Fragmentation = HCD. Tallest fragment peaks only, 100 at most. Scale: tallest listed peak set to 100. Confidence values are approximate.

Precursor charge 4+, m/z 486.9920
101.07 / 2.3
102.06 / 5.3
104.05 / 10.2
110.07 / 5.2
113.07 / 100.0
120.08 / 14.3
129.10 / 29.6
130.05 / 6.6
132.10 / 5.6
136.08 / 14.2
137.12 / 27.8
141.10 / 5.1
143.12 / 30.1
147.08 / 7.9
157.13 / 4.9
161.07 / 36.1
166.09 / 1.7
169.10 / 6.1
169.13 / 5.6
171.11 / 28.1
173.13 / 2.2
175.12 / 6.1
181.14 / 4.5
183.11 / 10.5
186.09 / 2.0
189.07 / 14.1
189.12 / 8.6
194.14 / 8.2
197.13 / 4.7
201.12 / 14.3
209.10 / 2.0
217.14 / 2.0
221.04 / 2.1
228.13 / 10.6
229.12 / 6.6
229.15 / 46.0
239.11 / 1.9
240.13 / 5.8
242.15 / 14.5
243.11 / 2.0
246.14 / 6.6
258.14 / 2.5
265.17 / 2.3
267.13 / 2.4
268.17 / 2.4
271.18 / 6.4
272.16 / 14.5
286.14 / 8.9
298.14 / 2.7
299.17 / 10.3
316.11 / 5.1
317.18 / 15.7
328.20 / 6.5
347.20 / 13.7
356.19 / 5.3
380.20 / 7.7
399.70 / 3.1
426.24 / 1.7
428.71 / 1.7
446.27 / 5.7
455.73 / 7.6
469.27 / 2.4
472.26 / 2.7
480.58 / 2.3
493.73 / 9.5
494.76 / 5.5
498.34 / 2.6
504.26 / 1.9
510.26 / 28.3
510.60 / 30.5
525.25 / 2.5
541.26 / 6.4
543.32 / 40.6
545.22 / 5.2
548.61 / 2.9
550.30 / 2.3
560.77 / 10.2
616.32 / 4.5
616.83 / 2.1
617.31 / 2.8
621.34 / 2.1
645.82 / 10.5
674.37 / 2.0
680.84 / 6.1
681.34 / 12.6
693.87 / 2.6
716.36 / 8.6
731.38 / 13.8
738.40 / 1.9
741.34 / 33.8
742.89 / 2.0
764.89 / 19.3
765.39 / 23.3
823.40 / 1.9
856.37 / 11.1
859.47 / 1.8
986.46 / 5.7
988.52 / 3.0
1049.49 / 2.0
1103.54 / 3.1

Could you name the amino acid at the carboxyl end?
R = arginine.

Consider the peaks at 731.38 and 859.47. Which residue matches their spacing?
Between the peaks lies a gap of 128.09, matching lysine (K), for which the residue mass is 128.09.

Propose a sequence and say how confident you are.
GMLDPAEKDEKGMPVTAR
Est. probability: 0.99

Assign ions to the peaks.
  102.06 E immonium
  104.05 M immonium
  161.07 a2+
  175.12 y1+
  189.07 b2+
  272.16 y5++
  298.14 int(PAE)
  347.20 y3+
  446.27 y4+
  494.76 y9++
  510.26 y14+++
  510.60 y14+++ 13C
  541.26 int(PAEKD)
  543.32 y5+
  548.61 y15+++
  616.32 y11++
  674.37 y6+
  680.84 y12++
  716.36 y13++
  731.38 y7+
  741.34 b14-H2O++
  764.89 y14++
  765.39 y14++ 13C
  859.47 y8+
  988.52 y9+
  1103.54 y10+